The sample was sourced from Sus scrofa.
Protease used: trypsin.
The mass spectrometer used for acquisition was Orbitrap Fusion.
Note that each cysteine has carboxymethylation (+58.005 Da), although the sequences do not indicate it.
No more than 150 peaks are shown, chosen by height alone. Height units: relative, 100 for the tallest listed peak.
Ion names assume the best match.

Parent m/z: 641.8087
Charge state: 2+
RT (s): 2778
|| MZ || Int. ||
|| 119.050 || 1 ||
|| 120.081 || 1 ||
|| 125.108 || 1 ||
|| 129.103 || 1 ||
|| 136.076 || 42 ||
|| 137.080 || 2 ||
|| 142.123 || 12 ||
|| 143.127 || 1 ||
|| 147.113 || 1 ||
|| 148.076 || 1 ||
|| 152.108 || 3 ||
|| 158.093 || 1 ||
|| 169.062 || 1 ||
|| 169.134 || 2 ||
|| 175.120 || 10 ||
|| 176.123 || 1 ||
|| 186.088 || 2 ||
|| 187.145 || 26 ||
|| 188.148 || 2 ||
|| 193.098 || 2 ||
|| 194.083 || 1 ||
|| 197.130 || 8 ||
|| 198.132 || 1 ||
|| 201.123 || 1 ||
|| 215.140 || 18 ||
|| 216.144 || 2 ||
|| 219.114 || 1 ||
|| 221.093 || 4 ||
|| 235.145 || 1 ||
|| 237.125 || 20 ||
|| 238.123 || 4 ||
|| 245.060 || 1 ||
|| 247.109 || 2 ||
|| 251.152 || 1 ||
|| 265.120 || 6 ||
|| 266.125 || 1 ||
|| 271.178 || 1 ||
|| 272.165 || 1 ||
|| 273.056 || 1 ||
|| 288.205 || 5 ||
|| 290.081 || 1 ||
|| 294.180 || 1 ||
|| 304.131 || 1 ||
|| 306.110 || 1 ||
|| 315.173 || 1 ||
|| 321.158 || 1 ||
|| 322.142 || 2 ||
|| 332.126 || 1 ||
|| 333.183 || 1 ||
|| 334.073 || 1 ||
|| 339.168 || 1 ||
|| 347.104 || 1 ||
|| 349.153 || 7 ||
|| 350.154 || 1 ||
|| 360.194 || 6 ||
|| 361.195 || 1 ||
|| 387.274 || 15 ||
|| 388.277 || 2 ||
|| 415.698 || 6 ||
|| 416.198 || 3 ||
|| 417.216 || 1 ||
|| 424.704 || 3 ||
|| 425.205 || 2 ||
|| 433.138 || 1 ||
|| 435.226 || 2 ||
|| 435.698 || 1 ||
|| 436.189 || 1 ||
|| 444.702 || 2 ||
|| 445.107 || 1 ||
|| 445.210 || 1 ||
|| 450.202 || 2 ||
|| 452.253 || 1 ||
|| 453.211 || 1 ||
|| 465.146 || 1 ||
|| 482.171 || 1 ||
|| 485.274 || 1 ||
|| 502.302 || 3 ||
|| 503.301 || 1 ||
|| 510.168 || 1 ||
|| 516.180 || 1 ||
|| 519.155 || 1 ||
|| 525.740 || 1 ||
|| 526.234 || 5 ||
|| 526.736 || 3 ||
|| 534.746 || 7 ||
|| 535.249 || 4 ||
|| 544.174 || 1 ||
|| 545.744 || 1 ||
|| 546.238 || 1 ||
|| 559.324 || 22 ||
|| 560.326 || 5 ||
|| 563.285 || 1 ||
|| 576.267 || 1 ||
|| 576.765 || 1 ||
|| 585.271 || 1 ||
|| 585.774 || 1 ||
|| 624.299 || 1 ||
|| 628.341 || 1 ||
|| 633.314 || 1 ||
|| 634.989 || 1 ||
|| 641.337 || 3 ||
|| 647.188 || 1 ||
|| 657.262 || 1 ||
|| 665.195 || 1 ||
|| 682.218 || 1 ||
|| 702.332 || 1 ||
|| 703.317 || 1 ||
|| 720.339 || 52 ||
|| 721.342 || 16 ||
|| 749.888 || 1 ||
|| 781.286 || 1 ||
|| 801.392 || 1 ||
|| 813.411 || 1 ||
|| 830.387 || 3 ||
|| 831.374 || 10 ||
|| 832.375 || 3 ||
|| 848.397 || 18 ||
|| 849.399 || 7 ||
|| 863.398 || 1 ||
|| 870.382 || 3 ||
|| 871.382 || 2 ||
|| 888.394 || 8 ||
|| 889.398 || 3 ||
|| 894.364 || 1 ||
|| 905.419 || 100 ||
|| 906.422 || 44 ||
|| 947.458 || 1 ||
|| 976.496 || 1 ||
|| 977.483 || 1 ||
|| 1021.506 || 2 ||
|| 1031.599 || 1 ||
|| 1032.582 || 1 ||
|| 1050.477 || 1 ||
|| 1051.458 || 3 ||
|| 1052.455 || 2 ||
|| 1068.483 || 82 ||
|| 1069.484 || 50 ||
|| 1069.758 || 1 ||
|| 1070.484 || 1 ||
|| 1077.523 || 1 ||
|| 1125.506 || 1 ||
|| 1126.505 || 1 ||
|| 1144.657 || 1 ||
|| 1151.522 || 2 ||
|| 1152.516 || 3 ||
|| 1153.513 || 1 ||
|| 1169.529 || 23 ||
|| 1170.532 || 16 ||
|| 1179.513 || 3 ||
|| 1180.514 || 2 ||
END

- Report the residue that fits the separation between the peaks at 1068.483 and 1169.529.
  A difference of 101.046 is observed; it matches threonine (T), residue mass 101.048.

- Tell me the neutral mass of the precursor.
  First m/z − 1.00728, then × 2: 1281.603 Da.

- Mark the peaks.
  y_1 +R = 175.12, y_2 +L = 288.21, y_3 +V = 387.27, y_4 +D = 502.30, y_5 +G = 559.32, y_6 +C = 720.34, y_7 +Q = 848.40, y_7++ = 424.70, y_8 +G = 905.42, y_8++ = 453.21, y_9 +Y = 1068.48, y_9++ = 534.75, y_10 +T = 1169.53, y_10++ = 585.27, b_2 +IT = 215.14, b_4 +YG = 435.23, b_5 +Q = 563.29, y_1-NH3 = 158.09, y_2-NH3 = 271.18, y_4-NH3 = 485.27, y_6-H2O = 702.33, y_6-NH3 = 703.32, y_7-H2O = 830.39, y_7-NH3 = 831.37, y_7-H2O++ = 415.70, y_8-NH3 = 888.39, y_8-NH3++ = 444.70, y_9-H2O = 1050.48, y_9-NH3 = 1051.46, y_9-H2O++ = 525.74, y_9-NH3++ = 526.23, y_10-H2O = 1151.52, y_10-NH3 = 1152.52, y_10-H2O++ = 576.27, b_2-H2O = 197.13, b_3-H2O = 360.19, b_4-H2O = 417.22, a_2 = 187.15, int. GQ = 186.09, int. YG-CO = 193.10, int. YG = 221.09, int. TY-CO = 237.13, int. TY-H2O = 247.11, int. TY = 265.12, int. QC = 290.08, int. TYG-H2O = 304.13, int. TYG = 322.14, int. CGD = 334.07, int. GQC = 347.10, int. YGQ = 349.15, int. CGDV = 433.14, int. TYGQ = 450.20, int. YGQC = 510.17, Imm-Y = 136.08, Imm-Y 13C = 137.08, y_1 13C = 176.12, a_2 13C = 188.15, b_2-H2O 13C = 198.13, b_2 13C = 216.14, int. TY 13C = 266.13, int. YGQ 13C = 350.15, b_3-H2O 13C = 361.20, y_3 13C = 388.28, y_7-H2O++ 13C = 416.20, y_7++ 13C = 425.21, y_4 13C = 503.30, y_9-NH3++ 13C = 526.74, y_9++ 13C = 535.25, y_5 13C = 560.33, y_10-H2O++ 13C = 576.77, y_10++ 13C = 585.77, y_6 13C = 721.34, y_7-NH3 13C = 832.38, y_7 13C = 849.40, y_8-NH3 13C = 889.40, y_8 13C = 906.42, y_9-NH3 13C = 1052.46, y_9 13C = 1069.48, y_9 13C2 = 1070.48, y_10-NH3 13C = 1153.51, y_10 13C = 1170.53

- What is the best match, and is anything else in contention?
  ITYGQCGDVLR
Match confidence: 99%
Not ruled out: n/a

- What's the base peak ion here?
  Identity of m/z 905.419: y_8 - the last 8 residues (GQCGDVLR), charge 1+.

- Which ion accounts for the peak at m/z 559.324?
  What appears at m/z 559.324 is y_5, namely the last 5 residues (GDVLR), charge 1+.

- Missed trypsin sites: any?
  None.

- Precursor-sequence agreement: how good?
  The m/z calculates to 641.8084, so the error is +0.4 ppm.